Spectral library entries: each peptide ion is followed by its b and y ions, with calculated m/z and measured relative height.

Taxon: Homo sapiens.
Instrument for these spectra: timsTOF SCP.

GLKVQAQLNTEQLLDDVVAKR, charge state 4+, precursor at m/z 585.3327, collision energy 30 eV
263.671; 45 (b5^2)
299.208; 26 (b3)
303.214; 36 (y2)
344.211; 38 (y6^2)
363.219; 45 (b7^2)
374.251; 100 (y3)
398.276; 30 (b4)
401.725; 62 (y7^2)
458.267; 32 (y8^2)
473.319; 28 (y4)
476.782; 42 (b9^2)
514.809; 33 (y9^2)
526.335; 39 (b5)
527.306; 35 (b10^2)
572.388; 72 (y5)
578.838; 36 (y10^2)
591.828; 40 (b11^2)
597.372; 72 (b6)
643.359; 42 (y11^2)
655.857; 26 (b12^2)
687.415; 23 (y6)
693.883; 61 (y12^2)
725.430; 23 (b7)
750.904; 42 (y13^2)
802.442; 81 (y7)
838.515; 28 (b8)
915.526; 40 (y8)
952.557; 29 (b9)
1028.610; 27 (y9)
1156.668; 26 (y10)

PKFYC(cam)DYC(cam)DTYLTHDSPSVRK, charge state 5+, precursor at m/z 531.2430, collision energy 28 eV
373.223; 96 (b3)
402.282; 16 (y3)
406.176; 29 (b6^2)
463.246; 45 (y8^2)
489.314; 49 (y4)
513.770; 63 (y9^2)
536.287; 27 (b4)
567.723; 40 (b8^2)
570.312; 100 (y10^2)
586.367; 32 (y5)
651.844; 60 (y11^2)
673.399; 49 (y6)
696.317; 41 (b5)
702.367; 28 (y12^2)
759.881; 41 (y13^2)
788.426; 33 (y7)
811.344; 47 (b6)
925.485; 26 (y8)
974.408; 33 (b7)
1026.533; 32 (y9)

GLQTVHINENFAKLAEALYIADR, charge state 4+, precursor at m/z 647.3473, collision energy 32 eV
290.146; 22 (y2)
361.183; 38 (y3)
400.219; 46 (b4)
474.267; 100 (y4)
511.269; 29 (y9^2)
631.859; 49 (y11^2)
636.346; 6 (b6)
637.330; 29 (y5)
667.377; 24 (y12^2)
749.430; 27 (b7)
750.414; 39 (y6)
783.425; 30 (b14^2)
818.944; 33 (b15^2)
821.452; 24 (y7)
862.454; 36 (y15^2)
863.473; 24 (b8)
919.476; 35 (y16^2)
950.494; 11 (y8)
992.516; 12 (b9)
1021.531; 21 (y9)
1134.615; 13 (y10)